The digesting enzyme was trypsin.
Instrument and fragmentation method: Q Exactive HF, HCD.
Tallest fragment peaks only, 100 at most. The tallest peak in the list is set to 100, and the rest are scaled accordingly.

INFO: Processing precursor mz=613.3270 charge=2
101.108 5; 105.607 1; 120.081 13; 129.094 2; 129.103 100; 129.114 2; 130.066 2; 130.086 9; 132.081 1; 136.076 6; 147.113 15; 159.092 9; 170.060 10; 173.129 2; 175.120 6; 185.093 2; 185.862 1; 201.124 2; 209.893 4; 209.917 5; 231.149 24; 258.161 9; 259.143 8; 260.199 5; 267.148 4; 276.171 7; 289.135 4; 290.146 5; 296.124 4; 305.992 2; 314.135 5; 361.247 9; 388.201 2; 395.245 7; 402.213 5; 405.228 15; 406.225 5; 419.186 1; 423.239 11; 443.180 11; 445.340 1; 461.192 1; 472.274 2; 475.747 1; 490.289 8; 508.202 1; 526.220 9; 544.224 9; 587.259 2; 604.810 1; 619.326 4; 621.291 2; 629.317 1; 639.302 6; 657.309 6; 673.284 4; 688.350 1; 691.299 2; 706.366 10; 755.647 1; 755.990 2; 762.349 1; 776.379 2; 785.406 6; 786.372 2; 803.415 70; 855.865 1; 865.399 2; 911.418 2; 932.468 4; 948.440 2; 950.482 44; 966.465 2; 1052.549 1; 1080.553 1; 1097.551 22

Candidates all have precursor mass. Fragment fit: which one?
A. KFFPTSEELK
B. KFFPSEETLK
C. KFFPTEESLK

The answer is B.

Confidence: secure
Fragment ions: y1-H2O = 129.103, y7 = 803.415, y8 = 950.482, y9 = 1097.551, y1 = 147.113, b3-H2O = 405.228, immonium F = 120.081, b3 = 423.239, internal PSEE = 443.180, y6 = 706.366, y1-NH3 = 130.086, b2-H2O = 258.161, internal PSEET = 544.224, y3 = 361.247, b2-NH3 = 259.143, y4 = 490.289, b2 = 276.171, a3 = 395.245, internal PSEETL = 657.309, y7-H2O = 785.406, a1 = 101.108, y7^2 = 402.213, y2 = 260.199, internal PSE = 314.135, y5 = 619.326, internal PSE-H2O = 296.124, y8-H2O = 932.468, b8 = 966.465, y4-H2O = 472.274, internal PS = 185.093, b7 = 865.399, b8-H2O = 948.440, precursor-NH3^2 = 604.810, y6-H2O = 688.350, y8^2 = 475.747